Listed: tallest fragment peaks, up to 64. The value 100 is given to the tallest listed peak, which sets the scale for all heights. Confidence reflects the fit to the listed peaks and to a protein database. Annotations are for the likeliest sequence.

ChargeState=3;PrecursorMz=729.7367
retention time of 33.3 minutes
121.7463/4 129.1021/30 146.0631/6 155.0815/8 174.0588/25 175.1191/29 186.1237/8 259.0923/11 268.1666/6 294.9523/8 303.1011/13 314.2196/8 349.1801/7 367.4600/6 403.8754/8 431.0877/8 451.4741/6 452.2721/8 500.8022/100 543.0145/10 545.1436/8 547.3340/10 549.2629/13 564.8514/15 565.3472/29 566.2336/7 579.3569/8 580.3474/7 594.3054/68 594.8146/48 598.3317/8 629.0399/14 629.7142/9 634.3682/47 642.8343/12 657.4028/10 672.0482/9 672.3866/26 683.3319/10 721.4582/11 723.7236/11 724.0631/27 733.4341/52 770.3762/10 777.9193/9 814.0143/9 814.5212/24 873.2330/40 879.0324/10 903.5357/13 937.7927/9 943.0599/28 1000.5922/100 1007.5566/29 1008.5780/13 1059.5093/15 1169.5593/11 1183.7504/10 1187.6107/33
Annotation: a1 at 146.0631; int(PG) at 155.0815; b1 at 174.0588; y1 at 175.1191; int(GK) at 186.1237; int(EE) at 259.0923; int(PGI) at 268.1666; b2 at 303.1011; int(GKK) at 314.2196; y8²⁺ at 452.2721; y9²⁺ at 500.8022; y4 at 547.3340; y10²⁺ at 564.8514; b10²⁺ at 594.3054; y17³⁺ at 629.0399; y5 at 634.3682; b11²⁺ at 642.8343; y12²⁺ at 657.4028; y18³⁺ at 672.0482; y13²⁺ at 721.4582; prec-H2O³⁺ at 723.7236; prec-NH3³⁺ at 724.0631; y6 at 733.4341; y15²⁺ at 814.0143; y8 at 903.5357; y17²⁺ at 943.0599; y9 at 1000.5922; b9 at 1059.5093; b10 at 1187.6107
Putative peptide: [+42.0106]-MEEEGKKGKKPGIVSPFKR
Est. probability: 99%
Molecular formula: C97H163N27O28S
Calculated monoisotopic mass: 2186.1882 Da
Error: +0.1 ppm

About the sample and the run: The sample under study is from Homo sapiens. The sample was digested using trypsin. Tandem mass spectra were obtained by HCD.